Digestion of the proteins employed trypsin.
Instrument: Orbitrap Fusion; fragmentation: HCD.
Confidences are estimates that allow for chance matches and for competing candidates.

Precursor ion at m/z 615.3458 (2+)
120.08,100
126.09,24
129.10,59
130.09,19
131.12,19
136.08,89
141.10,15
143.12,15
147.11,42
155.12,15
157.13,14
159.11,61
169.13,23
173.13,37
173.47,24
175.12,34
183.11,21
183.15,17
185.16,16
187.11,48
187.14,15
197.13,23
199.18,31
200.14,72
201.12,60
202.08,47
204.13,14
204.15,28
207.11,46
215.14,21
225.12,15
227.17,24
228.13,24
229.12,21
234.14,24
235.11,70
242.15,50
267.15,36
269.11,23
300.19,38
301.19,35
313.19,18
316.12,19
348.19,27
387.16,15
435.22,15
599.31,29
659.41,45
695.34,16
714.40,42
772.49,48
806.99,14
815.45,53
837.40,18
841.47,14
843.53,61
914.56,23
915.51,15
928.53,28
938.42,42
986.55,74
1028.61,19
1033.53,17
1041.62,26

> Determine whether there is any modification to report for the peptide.
No, none.

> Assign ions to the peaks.
147.11  y1
234.14  y2
659.41  y6
772.49  y7
843.53  y8
914.56  y9
1028.61  y10
202.08  b2
316.12  b3
387.16  b4
129.10  y1-H2O
130.09  y1-NH3

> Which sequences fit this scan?
SNNAALAQILSK
Confidence in the match: secure

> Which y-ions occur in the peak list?
y1, y2, y6, y7, y8, y9 and y10.